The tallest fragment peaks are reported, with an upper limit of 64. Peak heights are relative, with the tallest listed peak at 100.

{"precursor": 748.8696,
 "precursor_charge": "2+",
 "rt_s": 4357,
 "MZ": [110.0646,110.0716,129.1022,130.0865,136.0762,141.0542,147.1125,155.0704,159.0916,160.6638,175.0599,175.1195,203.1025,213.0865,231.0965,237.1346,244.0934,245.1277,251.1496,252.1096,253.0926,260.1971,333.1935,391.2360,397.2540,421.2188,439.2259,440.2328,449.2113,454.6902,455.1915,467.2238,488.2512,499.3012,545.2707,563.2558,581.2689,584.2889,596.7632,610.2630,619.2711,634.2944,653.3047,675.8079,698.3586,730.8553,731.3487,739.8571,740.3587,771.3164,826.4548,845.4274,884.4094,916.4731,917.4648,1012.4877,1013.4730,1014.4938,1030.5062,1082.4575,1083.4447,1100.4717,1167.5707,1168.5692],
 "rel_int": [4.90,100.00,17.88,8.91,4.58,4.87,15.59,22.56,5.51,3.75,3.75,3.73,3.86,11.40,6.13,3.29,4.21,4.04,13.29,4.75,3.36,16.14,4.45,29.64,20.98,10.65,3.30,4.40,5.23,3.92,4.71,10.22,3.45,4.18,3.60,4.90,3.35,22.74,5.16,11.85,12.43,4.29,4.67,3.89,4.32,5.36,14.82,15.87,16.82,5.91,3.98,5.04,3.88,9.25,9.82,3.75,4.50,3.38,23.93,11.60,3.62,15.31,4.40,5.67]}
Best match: ETVHNAFWDHLK (secure, 99%)
Elemental formula: C69H97N19O19; Monoisotopic mass: 1495.7208 Da; Precursor mass error: +2.6 ppm; Cleavages seen: 9 of 11; Source protein: T-complex protein 11 homolog (TCP11, Q8WWU5); Protein positions: 86-97; Species: Homo sapiens; Measured neutral mass: 1495.725 Da
Fragment matches: 147.1125 y_1 +K, 260.1971 y_2 +L, 397.2540 y_3 +H, 698.3586 y_5 +WD, 845.4274 y_6 +F, 916.4731 y_7 +A, 1030.5062 y_8 +N, 1167.5707 y_9 +H, 584.2889 y_9^2+, 231.0965 b_2 +ET, 467.2238 b_4 +VH, 581.2689 b_5 +N, 1100.4717 b_9, 619.2711 b_10^2+ +H, 675.8079 b_11^2+ +L, 129.1022 y_1-H2O, 130.0865 y_1-NH3, 1012.4877 y_8-H2O, 1013.4730 y_8-NH3, 213.0865 b_2-H2O, 449.2113 b_4-H2O, 563.2558 b_5-H2O, 634.2944 b_6-H2O, 1082.4575 b_9-H2O, 1083.4447 b_9-NH3, 610.2630 b_10-H2O^2+, 203.1025 a_2, 439.2259 a_4, 739.8571 parent-H2O^2+, 740.3587 parent-NH3^2+, 237.1346 int VH, 251.1496 int HL, 252.1096 int HN, 253.0926 int DH, 110.0716 Imm-H, 159.0916 Imm-W, 1168.5692 y_9 iso1

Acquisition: Source organism: Homo sapiens. Recorded for this sample: material: ejaculated spermatozoa. Protein cleavage by trypsin. Frag. method: HCD.